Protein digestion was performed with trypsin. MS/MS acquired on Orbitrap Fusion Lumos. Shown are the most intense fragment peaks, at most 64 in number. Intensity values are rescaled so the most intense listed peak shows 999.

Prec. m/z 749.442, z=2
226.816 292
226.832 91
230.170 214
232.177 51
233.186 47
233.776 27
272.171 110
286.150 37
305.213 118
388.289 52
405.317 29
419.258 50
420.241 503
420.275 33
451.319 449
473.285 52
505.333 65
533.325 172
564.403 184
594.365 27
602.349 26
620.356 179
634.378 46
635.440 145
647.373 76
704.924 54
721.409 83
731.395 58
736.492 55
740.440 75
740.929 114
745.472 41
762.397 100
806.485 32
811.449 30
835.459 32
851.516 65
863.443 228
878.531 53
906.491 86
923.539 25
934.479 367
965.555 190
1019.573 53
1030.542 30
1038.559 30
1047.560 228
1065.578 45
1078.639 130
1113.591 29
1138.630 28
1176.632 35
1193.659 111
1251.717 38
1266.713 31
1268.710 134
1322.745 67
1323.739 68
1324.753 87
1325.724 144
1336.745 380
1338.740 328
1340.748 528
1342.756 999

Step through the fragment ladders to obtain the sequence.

The precursor ion at m/z 749.442 carries charge 2+, so its neutral mass is 1496.869 Da.

The y-ion series, read from the C-terminus, with a start of 19.018 (water plus a proton):
y1 451.319: +432.301 = K(+304.21)
y2 564.403: +113.084 = L/I
y3 635.440: +71.037 = A
y5 878.531: +243.091 = maybe D + Q, or E + N, or G + W; order not shown
y6 965.555: +87.024 = S
y7 1078.639: +113.084 = L/I
From the last y ion to the intact peptide (MH+): 419.24 = D with the terminal +304.21

In the b series, reading runs from the N-terminus and begins at a proton (1.007):
b1 420.241: +419.234 = D with the terminal +304.21
b2 533.325: +113.084 = L/I
b3 620.356: +87.031 = S
b5 863.443: +243.087 = maybe D + Q, or E + N, or G + W; order not shown
b6 934.479: +71.036 = A
b7 1047.560: +113.081 = L/I
MH+ minus water minus the last b ion: 432.31 = K(+304.21)

These steps get as far as [TMTpro]-DLS<243.087>ALK[TMTpro], leaving the gaps open. Mass does not tell L from I, so L stands for either.

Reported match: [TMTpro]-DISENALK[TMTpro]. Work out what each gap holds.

243.087 Da is EN, whose residues add up to 243.086.
Calculated mass 1496.870 Da; observed 1496.869 Da.

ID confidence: near certain
Assignments: 305.213 tag ion, 420.241 b1, 451.319 y1, 505.333 a2, 533.325 b2, 564.403 y2, 602.349 b3-H2O, 620.356 b3, 635.440 y3, 731.395 b4-H2O, 740.440 p-H2O^2, 740.929 p-NH3^2, 863.443 b5, 878.531 y5, 934.479 b6, 965.555 y6, 1019.573 a7, 1030.542 b7-NH3, 1047.560 b7, 1078.639 y7